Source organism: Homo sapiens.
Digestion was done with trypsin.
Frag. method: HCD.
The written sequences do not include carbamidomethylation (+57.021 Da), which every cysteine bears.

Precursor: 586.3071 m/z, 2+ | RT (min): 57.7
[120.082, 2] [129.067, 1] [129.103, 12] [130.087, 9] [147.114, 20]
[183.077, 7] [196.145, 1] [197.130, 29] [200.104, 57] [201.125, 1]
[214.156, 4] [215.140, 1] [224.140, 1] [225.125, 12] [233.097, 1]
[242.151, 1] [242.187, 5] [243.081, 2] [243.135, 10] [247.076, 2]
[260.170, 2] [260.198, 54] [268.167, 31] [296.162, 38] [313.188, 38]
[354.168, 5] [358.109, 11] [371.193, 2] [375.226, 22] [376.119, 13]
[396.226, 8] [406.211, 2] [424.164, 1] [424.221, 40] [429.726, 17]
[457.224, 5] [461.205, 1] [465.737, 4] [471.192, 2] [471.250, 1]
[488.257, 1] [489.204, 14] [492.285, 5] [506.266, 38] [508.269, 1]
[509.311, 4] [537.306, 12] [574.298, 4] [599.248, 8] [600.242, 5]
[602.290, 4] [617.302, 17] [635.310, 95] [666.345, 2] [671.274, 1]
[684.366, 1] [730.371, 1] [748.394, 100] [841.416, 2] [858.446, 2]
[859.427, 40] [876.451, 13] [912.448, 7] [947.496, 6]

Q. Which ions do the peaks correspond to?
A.
m/z 147.114: y1
m/z 260.198: y2
m/z 375.226: y3
m/z 506.266: y4
m/z 635.310: y5
m/z 748.394: y6
m/z 876.451: y7
m/z 947.496: y8
m/z 225.125: b2
m/z 296.162: b3
m/z 424.221: b4
m/z 537.306: b5
m/z 666.345: b6
m/z 129.103: y1-H2O
m/z 130.087: y1-NH3
m/z 242.187: y2-H2O
m/z 488.257: y4-H2O
m/z 617.302: y5-H2O
m/z 858.446: y7-H2O
m/z 859.427: y7-NH3
m/z 429.726: y7-H2O^2
m/z 465.737: y8-NH3^2
m/z 406.211: b4-H2O
m/z 197.130: a2
m/z 268.167: a3
m/z 396.226: a4
m/z 509.311: a5
m/z 200.104: int(AQ)
m/z 214.156: int(QI-CO)
m/z 215.140: int(IE-CO)
m/z 242.151: int(QI)
m/z 243.135: int(IE)
m/z 247.076: int(MD)
m/z 313.188: int(LAQ)
m/z 358.109: int(EMD-H2O)
m/z 371.193: int(QIE)
m/z 376.119: int(EMD)
m/z 489.204: int(IEMD)

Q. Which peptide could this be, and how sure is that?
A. (-17.03)-QLAQIEMDLK
Match confidence: very strong
Other contenders: none

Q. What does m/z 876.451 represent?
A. m/z 876.451 is y7: the last 7 residues (QIEMDLK), charge 1+.